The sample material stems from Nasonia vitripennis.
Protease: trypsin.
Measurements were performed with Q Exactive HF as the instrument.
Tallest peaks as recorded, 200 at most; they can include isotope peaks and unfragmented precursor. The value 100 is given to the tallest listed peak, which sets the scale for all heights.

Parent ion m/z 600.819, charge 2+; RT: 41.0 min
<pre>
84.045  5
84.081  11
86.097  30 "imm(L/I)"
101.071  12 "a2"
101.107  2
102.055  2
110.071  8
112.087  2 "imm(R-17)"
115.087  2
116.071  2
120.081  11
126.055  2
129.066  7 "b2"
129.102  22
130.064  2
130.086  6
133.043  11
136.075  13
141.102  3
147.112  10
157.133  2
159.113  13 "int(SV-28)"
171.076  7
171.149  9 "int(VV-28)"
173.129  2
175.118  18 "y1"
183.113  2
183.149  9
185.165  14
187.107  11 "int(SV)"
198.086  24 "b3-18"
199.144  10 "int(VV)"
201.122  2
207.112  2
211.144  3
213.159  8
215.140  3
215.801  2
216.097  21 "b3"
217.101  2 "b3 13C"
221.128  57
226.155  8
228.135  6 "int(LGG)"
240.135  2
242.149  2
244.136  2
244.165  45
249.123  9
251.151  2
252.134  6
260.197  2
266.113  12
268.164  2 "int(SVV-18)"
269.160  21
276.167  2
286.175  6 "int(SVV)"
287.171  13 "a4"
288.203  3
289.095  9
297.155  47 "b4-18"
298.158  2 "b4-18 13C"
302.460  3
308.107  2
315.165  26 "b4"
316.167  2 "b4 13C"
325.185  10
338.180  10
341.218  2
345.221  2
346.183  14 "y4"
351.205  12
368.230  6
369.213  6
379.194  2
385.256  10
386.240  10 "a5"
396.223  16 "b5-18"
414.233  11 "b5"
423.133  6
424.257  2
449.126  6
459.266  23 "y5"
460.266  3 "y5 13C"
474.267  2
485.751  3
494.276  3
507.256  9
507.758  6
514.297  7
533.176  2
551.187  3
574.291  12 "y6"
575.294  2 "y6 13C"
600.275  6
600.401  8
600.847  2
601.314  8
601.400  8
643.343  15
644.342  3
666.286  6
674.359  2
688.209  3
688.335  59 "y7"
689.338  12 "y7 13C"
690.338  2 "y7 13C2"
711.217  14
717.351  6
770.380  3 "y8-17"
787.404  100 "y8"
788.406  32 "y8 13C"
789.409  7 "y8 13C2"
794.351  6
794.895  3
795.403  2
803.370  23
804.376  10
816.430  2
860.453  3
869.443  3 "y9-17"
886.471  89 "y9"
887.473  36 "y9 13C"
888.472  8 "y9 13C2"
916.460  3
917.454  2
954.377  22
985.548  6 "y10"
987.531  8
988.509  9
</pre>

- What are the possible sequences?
  GASVVVNDLGGGR, 99%

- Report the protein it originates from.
  Peroxisomal multifunctional enzyme type 2 (100123018, A0A7M7G8S9), residues 34 to 46.